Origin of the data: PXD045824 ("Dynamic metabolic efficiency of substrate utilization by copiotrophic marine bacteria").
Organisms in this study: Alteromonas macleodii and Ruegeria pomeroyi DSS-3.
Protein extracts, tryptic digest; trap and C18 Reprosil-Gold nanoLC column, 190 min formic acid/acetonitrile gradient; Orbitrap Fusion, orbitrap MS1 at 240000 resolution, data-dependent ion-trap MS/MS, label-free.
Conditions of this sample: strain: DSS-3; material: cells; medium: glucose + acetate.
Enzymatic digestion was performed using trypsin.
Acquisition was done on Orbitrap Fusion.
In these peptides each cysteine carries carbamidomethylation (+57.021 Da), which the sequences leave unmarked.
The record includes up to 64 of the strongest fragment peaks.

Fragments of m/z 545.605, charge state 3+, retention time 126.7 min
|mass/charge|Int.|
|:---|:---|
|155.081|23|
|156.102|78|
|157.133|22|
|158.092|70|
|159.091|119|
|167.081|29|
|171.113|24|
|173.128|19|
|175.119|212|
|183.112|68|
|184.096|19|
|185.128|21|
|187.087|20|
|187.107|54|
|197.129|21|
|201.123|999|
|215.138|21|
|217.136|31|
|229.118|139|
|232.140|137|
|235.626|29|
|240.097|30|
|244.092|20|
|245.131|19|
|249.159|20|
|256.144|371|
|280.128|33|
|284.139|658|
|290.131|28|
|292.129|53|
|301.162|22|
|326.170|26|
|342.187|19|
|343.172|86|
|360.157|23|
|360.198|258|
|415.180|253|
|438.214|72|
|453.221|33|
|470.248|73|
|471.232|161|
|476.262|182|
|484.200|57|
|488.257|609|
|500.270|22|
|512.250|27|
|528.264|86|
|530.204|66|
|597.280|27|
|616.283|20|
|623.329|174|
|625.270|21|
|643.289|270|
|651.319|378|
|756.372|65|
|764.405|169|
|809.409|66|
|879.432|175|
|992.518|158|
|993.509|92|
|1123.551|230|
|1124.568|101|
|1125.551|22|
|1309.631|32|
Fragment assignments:
175.119 y1 +R
232.140 y2 +G
360.198 y3 +Q
488.257 y4 +Q
651.319 y5 +Y
764.405 y6 +L
879.432 y7 +D
992.518 y8 +I
1123.551 y9 +M
1309.631 y10 +W
229.118 b2 +DI
326.170 b3 +P
512.250 b4 +W
643.289 b5 +M
756.372 b6 +I
158.092 y1-NH3
342.187 y3-H2O
343.172 y3-NH3
470.248 y4-H2O
471.232 y4-NH3
201.123 a2
217.136 MI-CO internal
245.131 MI internal
256.144 PW-CO internal
284.139 PW internal
292.129 YQ internal
360.157 MID internal
415.180 PWM internal
528.264 IPWM internal
159.091 W immonium
Matches:
* DIPWMIDLYQQGR, 0.99
Modified residues: none
Elemental formula: C74H111N19O21S
Monoisotopic mass: 1633.7923 Da
Share of listed intensity explained: 79%
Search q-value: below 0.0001
From protein: Oxidoreductase, zinc-binding dehydrogenase family (SPOA0430, Q5LKF1)
Protein positions: 315-327
Measured neutral mass: 1633.793 Da
Order not fixed by the main ion series: D1-I2